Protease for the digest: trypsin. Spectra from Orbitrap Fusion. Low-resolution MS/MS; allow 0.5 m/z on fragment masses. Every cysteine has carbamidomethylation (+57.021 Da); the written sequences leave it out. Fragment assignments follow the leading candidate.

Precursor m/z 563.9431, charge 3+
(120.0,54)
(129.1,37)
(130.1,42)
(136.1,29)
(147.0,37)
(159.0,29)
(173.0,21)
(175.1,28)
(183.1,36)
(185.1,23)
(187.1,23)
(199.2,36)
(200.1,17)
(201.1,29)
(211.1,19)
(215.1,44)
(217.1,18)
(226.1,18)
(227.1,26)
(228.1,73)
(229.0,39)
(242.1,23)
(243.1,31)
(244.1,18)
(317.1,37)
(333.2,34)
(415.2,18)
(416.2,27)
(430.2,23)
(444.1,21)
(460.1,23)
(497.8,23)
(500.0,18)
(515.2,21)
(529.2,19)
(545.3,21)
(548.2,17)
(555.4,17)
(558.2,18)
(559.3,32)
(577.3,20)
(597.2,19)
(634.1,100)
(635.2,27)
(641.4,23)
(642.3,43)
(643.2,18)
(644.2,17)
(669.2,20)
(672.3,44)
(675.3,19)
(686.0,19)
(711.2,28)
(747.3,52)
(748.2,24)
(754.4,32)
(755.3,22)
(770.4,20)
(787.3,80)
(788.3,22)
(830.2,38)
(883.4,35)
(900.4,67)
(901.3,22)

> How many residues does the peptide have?
15 residues long.

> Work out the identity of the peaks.
y1 (147.0); y2 (333.2); y4 (577.3); y5 (634.1); y6 (747.3); b3 (317.1); b4 (416.2); b5 (515.2); b8 (830.2); y1-H2O (129.1); y3-H2O (444.1); precursor-H2O³⁺ (558.2); imm(W) (159.0); y5+i (635.2); y6+i (748.2)

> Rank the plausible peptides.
{"MGQVVEADILGDEWK": "very strong"}